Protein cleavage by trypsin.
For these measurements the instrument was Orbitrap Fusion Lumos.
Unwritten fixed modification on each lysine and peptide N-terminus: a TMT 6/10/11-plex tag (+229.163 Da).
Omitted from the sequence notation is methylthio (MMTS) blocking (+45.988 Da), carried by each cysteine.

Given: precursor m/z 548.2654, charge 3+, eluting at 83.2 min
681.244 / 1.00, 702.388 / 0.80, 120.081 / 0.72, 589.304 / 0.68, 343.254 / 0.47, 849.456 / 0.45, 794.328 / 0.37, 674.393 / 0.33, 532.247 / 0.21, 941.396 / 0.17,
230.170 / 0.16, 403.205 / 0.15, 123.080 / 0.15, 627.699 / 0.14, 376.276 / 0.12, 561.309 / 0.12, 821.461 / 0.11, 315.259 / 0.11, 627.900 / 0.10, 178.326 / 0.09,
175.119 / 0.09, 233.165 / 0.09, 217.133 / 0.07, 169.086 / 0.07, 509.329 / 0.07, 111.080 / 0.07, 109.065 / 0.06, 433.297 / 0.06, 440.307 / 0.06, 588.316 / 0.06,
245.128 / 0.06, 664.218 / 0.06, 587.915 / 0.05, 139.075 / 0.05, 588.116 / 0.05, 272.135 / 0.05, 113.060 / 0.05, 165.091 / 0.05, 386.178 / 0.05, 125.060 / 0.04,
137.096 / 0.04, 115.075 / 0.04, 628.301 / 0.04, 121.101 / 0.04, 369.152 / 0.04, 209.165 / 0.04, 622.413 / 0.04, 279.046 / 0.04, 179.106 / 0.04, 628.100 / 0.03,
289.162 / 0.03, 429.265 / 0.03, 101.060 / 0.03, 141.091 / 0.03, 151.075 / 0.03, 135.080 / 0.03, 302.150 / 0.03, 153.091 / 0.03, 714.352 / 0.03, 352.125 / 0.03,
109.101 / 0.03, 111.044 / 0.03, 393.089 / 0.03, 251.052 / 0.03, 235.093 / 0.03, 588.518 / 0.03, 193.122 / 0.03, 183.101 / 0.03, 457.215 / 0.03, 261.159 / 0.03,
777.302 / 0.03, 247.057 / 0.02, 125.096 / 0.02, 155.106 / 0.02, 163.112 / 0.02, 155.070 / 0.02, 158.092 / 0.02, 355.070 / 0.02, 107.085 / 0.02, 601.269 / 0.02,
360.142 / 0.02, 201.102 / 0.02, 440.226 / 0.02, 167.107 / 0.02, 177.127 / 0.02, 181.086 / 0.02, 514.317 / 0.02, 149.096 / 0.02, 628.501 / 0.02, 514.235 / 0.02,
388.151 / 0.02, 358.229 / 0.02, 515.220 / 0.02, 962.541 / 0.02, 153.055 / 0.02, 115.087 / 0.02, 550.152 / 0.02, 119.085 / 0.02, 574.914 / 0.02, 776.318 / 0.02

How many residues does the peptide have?
Residues: 11.

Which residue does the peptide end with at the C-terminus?
Arginine, written R.

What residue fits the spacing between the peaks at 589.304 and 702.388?
The distance between the peaks is 113.084, which fits the residue mass of leucine or isoleucine (L/I), 113.084.

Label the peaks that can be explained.
175.12 y1+, 289.16 y2+, 403.21 y3+, 532.25 y4+, 681.24 y5+, 794.33 y6+, 941.40 y7+, 343.25 b1+, 440.31 b2+, 589.30 b3+, 702.39 b4+, 849.46 b5+, 962.54 b6+, 158.09 y1-NH3+, 272.14 y2-NH3+, 386.18 y3-NH3+, 514.24 y4-H2O+, 515.22 y4-NH3+, 664.22 y5-NH3+, 776.32 y6-H2O+, 777.30 y6-NH3+, 315.26 a1+, 561.31 a3+, 674.39 a4+, 821.46 a5+, 233.17 internal IF-CO, 247.06 internal PC, 251.05 internal CE-CO, 261.16 internal IF, 279.05 internal CE, 360.14 internal PCI, 393.09 internal CEN, 120.08 immonium F, 230.17 whole tag

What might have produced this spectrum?
LPCIFICENNR
Chance of being right: 99%

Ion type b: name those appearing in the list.
b1, b2, b3, b4, b5 and b6.

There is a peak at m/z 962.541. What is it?
The peak at m/z 962.541 belongs to b6+, i.e. the first 6 residues (LPCIFI), charge 1+.

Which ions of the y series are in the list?
y1, y2, y3, y4, y5, y6 and y7.